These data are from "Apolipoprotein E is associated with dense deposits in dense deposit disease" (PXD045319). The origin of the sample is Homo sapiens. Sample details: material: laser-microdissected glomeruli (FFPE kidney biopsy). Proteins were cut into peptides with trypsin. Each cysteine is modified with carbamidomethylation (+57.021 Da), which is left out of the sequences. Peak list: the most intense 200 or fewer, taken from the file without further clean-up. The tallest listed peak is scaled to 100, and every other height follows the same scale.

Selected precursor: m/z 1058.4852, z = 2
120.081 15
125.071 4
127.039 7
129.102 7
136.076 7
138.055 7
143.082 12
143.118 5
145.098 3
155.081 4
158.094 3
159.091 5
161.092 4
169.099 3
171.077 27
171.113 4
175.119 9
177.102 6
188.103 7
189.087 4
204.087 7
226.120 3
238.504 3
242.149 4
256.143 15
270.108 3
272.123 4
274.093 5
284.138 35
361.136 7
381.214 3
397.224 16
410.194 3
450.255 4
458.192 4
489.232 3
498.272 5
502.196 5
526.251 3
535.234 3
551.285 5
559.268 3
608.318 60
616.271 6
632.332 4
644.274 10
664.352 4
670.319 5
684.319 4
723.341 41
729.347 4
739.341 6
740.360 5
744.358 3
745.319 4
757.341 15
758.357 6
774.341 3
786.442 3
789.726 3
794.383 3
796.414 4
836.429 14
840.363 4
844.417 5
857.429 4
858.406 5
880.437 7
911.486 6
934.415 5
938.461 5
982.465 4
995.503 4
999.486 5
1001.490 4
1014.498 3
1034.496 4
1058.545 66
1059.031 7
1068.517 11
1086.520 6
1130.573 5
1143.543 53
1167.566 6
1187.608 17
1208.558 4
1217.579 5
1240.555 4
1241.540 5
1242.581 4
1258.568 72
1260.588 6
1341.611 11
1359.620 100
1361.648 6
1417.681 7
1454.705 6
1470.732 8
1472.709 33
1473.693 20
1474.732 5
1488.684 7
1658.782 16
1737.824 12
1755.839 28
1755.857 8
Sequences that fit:
* STGDPWLTDGSYLDGTGFAR (prob. 99%)
Calculated monoisotopic mass: 2114.9545 Da; Precursor mass error: +0.6 ppm; Explained intensity: 63%; Bonds covered: 15 of 19; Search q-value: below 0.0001; Protein match: Laminin subunit alpha-5 (LAMA5, O15230)
Ions assigned:
y1	175.119
y4	450.255
y5	551.285
y6	608.318
y7	723.341
y8	836.429
y9	999.486
y10	1086.520
y11	1143.543
y12	1258.568
y13	1359.620
y14	1472.709
y15	1658.782
y16	1755.839
b2	189.087
b4	361.136
b5	458.192
b6	644.274
b7	757.341
b8	858.406
y1-17	158.094
y9-17	982.465
y10-18	1068.517
y12-18	1240.555
y12-17	1241.540
y13-18	1341.611
y14-18	1454.705
y16-18	1737.824
b2-18	171.077
b7-18	739.341
a2	161.092
a6	616.271
int PW-28	256.143
int GDP	270.108
int PW	284.138
int PWL	397.224
int PWLT	498.272
int PWLTDG	670.319
imm. F	120.081
imm. Y	136.076
imm. W	159.091